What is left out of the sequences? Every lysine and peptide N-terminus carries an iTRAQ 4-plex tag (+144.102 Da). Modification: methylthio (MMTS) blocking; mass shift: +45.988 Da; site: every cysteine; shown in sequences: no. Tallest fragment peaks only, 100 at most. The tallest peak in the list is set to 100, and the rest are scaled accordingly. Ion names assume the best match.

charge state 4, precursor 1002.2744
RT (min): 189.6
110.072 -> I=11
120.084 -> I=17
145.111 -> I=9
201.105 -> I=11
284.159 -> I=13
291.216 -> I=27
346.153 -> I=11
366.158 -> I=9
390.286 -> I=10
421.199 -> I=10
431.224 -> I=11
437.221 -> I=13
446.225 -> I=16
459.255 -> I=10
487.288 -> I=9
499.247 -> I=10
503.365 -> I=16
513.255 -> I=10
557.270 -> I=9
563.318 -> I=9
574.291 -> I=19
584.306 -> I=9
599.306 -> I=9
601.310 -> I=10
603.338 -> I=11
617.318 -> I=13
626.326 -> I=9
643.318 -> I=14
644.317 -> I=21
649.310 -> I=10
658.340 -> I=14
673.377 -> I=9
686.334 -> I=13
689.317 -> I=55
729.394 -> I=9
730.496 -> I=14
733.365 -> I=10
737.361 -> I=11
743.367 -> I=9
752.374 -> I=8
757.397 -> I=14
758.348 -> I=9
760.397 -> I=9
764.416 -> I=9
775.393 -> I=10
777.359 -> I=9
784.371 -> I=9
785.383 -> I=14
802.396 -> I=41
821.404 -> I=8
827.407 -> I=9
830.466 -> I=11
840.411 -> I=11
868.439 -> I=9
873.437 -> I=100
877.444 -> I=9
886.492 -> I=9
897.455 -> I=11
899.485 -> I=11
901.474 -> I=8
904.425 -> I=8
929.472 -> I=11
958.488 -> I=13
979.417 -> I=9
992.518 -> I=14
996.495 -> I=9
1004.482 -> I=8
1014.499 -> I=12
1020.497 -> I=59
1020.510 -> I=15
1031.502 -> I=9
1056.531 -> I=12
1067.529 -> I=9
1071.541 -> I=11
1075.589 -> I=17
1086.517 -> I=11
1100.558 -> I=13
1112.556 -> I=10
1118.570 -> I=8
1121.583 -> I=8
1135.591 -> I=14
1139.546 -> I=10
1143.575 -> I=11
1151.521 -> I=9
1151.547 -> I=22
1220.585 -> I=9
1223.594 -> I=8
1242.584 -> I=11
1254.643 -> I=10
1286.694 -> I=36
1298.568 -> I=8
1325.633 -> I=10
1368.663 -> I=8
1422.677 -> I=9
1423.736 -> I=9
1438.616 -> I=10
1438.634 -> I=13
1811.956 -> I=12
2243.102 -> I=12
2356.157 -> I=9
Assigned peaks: 291.22: y1 +K; 390.29: y2 +V; 503.37: y3 +L; 730.50: y6 +GAV; 1075.59: y9 +PCV; 1286.69: y11 +PN; 1423.74: y12 +H; 929.47: y16^2+; 2243.10: y20; 574.29: b4; 689.32: b5 +D; 802.40: b6 +L; 873.44: b7 +A; 1020.51: b8 +F; 1151.55: b9 +M; 1438.63: b12 +SEA; 557.27: b4-NH3; 785.38: b6-NH3; 1220.59: b10-H2O; 110.07: imm(H)
Shortlist:
1) ATEQDLAFMSEALVLAEQGLYSAHPNPCVGAVLVK (highly likely, 90%)
Mods: only the fixed ones | Molecular formula: C172[13C]6H285N43[15N]2O53S3 | Theoretical neutral mass: 4005.0294 Da | Intensity explained: 34% | Protein match: Riboflavin biosynthesis protein RibD (ribD, A0A2W1KU00) | Position in protein: 3-37 | Species: Acidithiobacillus ferrooxidans

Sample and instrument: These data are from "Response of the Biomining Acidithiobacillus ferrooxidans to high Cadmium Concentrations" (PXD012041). Taxonomy: Acidithiobacillus ferrooxidans ATCC 53993. Conditions of this sample: strain: ATCC 53993; material: cells; itraq mix: control (114), adapted to 100 mM CdSO4 (115), 60 min shock in 75 mM CdSO4 (116). Peptides were produced with trypsin as the protease. MS instrument: TripleTOF 5600.